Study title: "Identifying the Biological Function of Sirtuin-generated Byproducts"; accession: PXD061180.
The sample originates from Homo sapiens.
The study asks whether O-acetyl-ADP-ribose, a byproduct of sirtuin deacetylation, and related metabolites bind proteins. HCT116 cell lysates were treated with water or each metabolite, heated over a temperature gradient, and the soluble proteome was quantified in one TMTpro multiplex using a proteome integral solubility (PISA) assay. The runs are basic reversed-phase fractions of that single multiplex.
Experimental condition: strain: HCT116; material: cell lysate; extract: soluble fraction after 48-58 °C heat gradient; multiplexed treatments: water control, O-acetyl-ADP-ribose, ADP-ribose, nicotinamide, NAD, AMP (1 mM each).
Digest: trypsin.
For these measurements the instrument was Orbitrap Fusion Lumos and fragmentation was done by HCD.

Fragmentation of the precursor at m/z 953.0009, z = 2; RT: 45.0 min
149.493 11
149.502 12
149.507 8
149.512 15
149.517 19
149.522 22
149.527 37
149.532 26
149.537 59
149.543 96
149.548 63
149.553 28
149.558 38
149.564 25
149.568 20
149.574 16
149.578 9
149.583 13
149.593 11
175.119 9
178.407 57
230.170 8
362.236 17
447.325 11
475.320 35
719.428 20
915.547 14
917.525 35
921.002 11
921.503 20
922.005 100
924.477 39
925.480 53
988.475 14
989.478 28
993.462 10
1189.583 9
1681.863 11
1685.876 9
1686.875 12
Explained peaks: {"y1 +R": 175.119, "y8": 988.475, "b1 +(tmtpro)-G": 362.236, "b2 +I": 475.320, "b6": 917.525, "y8-CH4SO": 924.477, "a2": 447.325, "parent-CH4SO++": 921.002, "parent-CH4SO++ isotope": 921.503}
ID: (tmtpro)-GIVEVDPM(ox)LTPEER
Confidence: low, 55%
Neutral mass: 1903.987 Da